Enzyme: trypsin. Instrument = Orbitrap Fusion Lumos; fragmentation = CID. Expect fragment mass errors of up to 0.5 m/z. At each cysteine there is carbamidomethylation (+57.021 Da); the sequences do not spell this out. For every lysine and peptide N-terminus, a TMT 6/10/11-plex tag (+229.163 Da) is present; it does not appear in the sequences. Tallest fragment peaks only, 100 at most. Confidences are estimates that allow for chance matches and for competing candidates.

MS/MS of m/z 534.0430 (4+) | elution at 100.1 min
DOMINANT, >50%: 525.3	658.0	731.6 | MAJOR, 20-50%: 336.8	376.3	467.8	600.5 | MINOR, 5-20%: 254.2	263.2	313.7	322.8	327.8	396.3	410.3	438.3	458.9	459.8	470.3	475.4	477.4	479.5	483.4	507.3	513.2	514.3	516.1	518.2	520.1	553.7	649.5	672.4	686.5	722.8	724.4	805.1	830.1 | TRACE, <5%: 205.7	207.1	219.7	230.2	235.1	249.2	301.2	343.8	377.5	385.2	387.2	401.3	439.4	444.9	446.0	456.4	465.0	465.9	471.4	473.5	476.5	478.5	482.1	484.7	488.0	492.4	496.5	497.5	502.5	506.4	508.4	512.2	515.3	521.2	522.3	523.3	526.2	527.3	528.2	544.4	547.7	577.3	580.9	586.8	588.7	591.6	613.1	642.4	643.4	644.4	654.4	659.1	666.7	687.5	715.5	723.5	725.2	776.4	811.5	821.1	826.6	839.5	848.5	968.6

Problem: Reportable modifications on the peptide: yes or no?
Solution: None to report.

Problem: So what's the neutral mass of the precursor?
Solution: It is 2132.143 Da, since (m/z − 1.00728) × 4 gives that value.

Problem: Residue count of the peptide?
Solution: Length: 14 residues.

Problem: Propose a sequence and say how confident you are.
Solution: AHSFFDELRDPNVK
Match confidence: almost certain, 99%

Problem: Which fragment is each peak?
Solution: 263.2 (b3++) | 301.2 (b1+) | 336.8 (b4++) | 376.3 (y1+) | 377.5 (y1+ iso1) | 410.3 (a2+ or b5++) | 438.3 (b2+) | 439.4 (b2+ iso1) | 467.8 (b6++) | 475.4 (y2+) | 476.5 (y2+ iso1) | 479.5 (y6++) | 483.4 (b10+++) | 507.3 (b3-H2O+) | 508.4 (b3-H2O+ iso1) | 525.3 (b3+) | 526.2 (b3+ iso1) | 553.7 (b12+++) | 600.5 (y8++) | 654.4 (b4-H2O+) | 658.0 (y9++) | 672.4 (b4+) | 686.5 (y4+) | 687.5 (y4+ iso1) | 724.4 (b10++) | 731.6 (y10++) | 805.1 (y11++) | 830.1 (b12++)

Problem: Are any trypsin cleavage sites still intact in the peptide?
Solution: Missed after R9; count 1.

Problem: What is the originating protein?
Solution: Glycogen synthase kinase-3 beta (GSK3B, P49841), residues 336 to 349.

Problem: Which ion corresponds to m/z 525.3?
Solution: m/z 525.3 is assigned as b3+, that is, the first 3 residues (AHS), charge 1+.

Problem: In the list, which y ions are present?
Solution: y1, y2, y4, y6, y8, y9, y10 and y11.